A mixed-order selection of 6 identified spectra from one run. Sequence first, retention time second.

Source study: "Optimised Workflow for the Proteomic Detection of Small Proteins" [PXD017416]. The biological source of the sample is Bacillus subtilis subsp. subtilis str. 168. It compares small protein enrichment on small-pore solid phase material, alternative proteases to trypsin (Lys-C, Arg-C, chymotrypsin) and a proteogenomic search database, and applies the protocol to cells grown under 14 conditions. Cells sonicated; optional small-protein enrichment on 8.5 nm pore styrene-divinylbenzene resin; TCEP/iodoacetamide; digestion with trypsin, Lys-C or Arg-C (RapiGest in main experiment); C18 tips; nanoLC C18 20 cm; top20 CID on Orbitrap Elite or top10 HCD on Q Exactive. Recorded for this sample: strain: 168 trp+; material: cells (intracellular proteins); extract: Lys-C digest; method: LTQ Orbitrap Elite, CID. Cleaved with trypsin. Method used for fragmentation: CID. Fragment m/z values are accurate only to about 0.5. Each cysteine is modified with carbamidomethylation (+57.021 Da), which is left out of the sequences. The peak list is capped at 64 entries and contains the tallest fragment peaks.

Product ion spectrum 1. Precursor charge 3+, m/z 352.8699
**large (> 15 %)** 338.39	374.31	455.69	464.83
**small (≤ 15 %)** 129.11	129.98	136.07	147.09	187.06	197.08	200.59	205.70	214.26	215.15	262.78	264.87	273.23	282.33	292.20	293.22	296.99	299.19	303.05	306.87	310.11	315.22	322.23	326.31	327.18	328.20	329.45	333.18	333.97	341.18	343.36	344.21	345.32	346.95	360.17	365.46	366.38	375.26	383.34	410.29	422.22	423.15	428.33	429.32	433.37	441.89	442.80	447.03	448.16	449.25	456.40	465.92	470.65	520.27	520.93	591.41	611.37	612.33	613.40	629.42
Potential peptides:
#1 GRITYRYK: 99%
Peak annotations: 374.31 (b6++) | 455.69 (b7++) | 346.95 (p-H2O+++) | 428.33 (b4) | 214.26 (b2) | 327.18 (b3) | 136.07 (immonium Y) | 422.22 (y6++) | 629.42 (y4) | 315.22 (y4++) | 147.09 (y1) | 429.32 (b4 13C)
tR = 9.6 min

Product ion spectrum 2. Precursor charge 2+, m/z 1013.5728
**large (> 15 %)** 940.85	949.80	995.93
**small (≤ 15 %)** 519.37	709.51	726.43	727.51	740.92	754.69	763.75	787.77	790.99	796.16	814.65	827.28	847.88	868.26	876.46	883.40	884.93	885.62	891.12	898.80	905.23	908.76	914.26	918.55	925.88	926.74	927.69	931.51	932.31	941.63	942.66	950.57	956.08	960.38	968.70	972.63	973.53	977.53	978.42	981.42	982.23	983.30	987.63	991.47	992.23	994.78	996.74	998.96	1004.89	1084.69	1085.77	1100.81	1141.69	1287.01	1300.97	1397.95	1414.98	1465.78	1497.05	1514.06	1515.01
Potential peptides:
#1 ENIRVNSISAGPIRTLSAK: 99%
Peak annotations: 940.85 (b18++) | 1004.89 (p-H2O++) | 885.62 (y8) | 926.74 (b8) | 1100.81 (y11) | 754.69 (b14++) | 1414.98 (y14) | 1084.69 (b10) | 1514.06 (y15) | 905.23 (b17++) | 1085.77 (b10 13C) | 1515.01 (y15 13C)
tR = 28.5 min

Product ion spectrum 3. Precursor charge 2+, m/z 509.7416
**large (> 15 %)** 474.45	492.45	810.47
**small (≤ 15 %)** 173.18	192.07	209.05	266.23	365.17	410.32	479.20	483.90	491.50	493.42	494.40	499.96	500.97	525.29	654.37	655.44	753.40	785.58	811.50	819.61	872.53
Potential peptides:
#1 AHGVCPYSK: 99%
Peak annotations: 810.47 (y7) | 474.45 (y8++) | 209.05 (b2) | 811.50 (y7 13C) | 500.97 (p-H2O++) | 654.37 (y5) | 192.07 (b2-NH3) | 753.40 (y6) | 266.23 (b3) | 872.53 (b8) | 525.29 (b5) | 655.44 (y5 13C)
tR = 9.4 min

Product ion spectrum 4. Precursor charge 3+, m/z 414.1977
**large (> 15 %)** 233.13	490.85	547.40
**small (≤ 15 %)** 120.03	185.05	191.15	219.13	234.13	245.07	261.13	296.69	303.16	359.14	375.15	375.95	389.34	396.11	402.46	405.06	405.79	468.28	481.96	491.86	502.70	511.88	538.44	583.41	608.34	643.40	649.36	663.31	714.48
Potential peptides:
#1 FICLDCERK: 98%
Peak annotations: 490.85 (y7++) | 547.40 (y8++) | 233.13 (a2) | 405.06 (b6++) | 296.69 (y4++) | 261.13 (b2) | 481.96 (y7-H2O++)
tR = 22.4 min

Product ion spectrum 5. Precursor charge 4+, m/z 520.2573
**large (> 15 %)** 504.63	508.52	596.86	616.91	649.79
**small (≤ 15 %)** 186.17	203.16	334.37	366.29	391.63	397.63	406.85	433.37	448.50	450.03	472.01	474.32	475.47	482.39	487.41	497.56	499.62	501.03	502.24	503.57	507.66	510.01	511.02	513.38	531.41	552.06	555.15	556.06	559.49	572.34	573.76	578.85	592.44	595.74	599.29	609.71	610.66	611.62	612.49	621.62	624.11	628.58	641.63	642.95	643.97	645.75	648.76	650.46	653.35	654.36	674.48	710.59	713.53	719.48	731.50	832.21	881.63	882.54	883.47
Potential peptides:
#1 MVERHEIEGHEPM[Oxidation]AVVAK: 99%
Peak annotations: 616.91 (y16+++) | 649.79 (y17+++) | 674.48 (b11++) | 366.29 (y7++) | 499.62 (y9++) | 555.15 (b14+++) | 731.50 (y7) | 592.44 (y11++) | 487.41 (y5) | 653.35 (b5) | 203.16 (a2)
tR = 17.3 min

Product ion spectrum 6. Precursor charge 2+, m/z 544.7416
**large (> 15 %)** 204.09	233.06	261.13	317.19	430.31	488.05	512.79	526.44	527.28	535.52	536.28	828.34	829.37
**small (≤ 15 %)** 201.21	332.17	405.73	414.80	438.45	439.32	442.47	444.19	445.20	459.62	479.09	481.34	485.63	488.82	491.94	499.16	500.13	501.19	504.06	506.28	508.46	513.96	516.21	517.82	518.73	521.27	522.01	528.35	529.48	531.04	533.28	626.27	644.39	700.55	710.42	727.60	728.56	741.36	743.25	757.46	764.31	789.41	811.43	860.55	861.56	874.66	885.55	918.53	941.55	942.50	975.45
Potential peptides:
#1 IFSDM[Oxidation]M[Oxidation]QGK: 99%
Peak annotations: 535.52 (p-H2O++) | 828.34 (y7) | 488.05 (y8++) | 233.06 (a2) | 829.37 (y7 13C) | 204.09 (y2) | 261.13 (b2) | 414.80 (y7++) | 741.36 (y6) | 626.27 (y5) | 975.45 (y8) | 445.20 (b4-H2O) | 332.17 (y3) | 757.46 (b6) | 942.50 (b8)
tR = 15.5 min